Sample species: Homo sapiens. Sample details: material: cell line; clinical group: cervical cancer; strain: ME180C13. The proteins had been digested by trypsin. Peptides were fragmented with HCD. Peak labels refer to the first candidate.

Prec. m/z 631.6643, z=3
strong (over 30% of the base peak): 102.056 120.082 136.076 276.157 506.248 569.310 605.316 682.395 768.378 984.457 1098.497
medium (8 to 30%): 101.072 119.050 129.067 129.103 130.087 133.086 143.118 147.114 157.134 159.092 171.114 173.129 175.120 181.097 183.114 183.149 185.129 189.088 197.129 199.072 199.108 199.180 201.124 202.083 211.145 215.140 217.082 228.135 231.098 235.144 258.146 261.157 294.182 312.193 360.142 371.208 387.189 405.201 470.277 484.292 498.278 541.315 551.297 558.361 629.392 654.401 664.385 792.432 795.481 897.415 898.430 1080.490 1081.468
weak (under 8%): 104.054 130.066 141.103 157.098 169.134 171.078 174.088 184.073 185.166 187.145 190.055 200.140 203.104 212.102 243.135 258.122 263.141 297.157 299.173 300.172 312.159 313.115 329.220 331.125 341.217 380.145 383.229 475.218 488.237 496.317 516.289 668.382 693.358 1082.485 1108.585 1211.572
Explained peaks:
147.11 y1 +K
276.16 y2 +E
405.20 y3 +E
203.10 y3^2+
506.25 y4 +T
605.32 y5 +V
768.38 y6 +Y
897.42 y7 +E
984.46 y8 +S
1098.50 y9 +N
1211.57 y10 +L
199.11 b2 +PT
312.19 b3 +L
498.28 b4 +W
569.31 b5 +A
682.40 b6 +L
795.48 b7 +L
129.10 y1-18
130.09 y1-17
258.15 y2-18
387.19 y3-18
488.24 y4-18
1080.49 y9-18
1081.47 y9-17
181.10 b2-18
294.18 b3-18
551.30 b5-18
664.39 b6-18
171.11 a2
470.28 a4
541.32 a5
654.40 a6
157.13 int. AL-28
173.13 int. VT-28
174.09 int. NS-28
183.11 int. VT-18
184.07 int. NS-18
185.13 int. AL
187.15 int. TL-28
189.09 int. SE-28
197.13 int. TL-18
199.07 int. SE-18
200.14 int. LN-28
201.12 int. VT
202.08 int. NS
215.14 int. TL
217.08 int. SE
228.14 int. LN
231.10 int. TE
235.14 int. YV-28
258.12 int. WA
263.14 int. YV
300.17 int. LW
313.12 int. NSE-18
331.13 int. NSE
341.22 int. LLN
360.14 int. TEE
371.21 int. LWA
380.15 int. SEY
484.29 int. LWAL
102.06 E immonium
136.08 Y immonium
159.09 W immonium
Best match: PTLWALLNSEYVTEEK [secure]
Mass error: +7.6 ppm | Intensity explained: 79% | Cleavages seen: 14 of 15 | From protein: Epiplakin (EPPK1, P58107) | Organism: Homo sapiens | Order not shown by the fragments: P1-T2